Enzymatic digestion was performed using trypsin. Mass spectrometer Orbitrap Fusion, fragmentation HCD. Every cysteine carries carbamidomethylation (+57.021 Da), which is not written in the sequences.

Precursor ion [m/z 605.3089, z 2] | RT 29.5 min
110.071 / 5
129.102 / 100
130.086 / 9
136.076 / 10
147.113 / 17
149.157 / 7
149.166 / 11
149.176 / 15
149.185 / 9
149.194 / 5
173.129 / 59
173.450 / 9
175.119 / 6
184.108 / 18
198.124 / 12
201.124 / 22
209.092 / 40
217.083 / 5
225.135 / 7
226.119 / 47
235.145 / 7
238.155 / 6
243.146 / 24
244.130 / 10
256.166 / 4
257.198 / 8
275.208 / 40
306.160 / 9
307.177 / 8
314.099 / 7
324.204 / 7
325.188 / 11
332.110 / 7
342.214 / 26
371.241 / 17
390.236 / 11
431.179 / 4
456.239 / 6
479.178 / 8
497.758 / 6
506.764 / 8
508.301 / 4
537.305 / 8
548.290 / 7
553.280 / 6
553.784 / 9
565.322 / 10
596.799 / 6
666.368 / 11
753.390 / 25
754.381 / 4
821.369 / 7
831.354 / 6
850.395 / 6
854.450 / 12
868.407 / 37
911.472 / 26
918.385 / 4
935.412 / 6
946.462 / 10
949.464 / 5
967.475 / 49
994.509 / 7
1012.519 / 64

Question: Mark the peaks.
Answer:
| m/z | ion |
|---|---|
| 147.113 | y1 +K |
| 275.208 | y2 +K |
| 390.236 | y3 +N[Deamidated] |
| 537.305 | y4 +F |
| 868.407 | y7 +DSE |
| 967.475 | y8 +V |
| 548.290 | y9^2 +K |
| 243.146 | b2 +NK |
| 342.214 | b3 +V |
| 935.412 | b8 |
| 129.102 | y1-H2O |
| 130.086 | y1-NH3 |
| 257.198 | y2-H2O |
| 850.395 | y7-H2O |
| 949.464 | y8-H2O |
| 225.135 | b2-H2O |
| 226.119 | b2-NH3 |
| 324.204 | b3-H2O |
| 325.188 | b3-NH3 |
| 918.385 | b8-NH3 |
| 596.799 | parent-NH3^2 |
| 314.099 | internal DSE-H2O |
| 332.110 | internal DSE |
| 431.179 | internal VDSE |
| 479.178 | internal DSEF |

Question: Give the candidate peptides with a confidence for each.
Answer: NKVDSEFN[Deamidated]KK (0.99)

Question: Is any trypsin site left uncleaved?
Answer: Missed cleavage count: 2; located after K2 and K9.

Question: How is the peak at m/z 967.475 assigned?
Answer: m/z 967.475 is labelled y8, which refers to the last 8 residues (VDSEFNKK), charge 1+.

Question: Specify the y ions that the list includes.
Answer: y1, y2, y3, y4, y7, y8 and y9.

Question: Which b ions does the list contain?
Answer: b2, b3 and b8.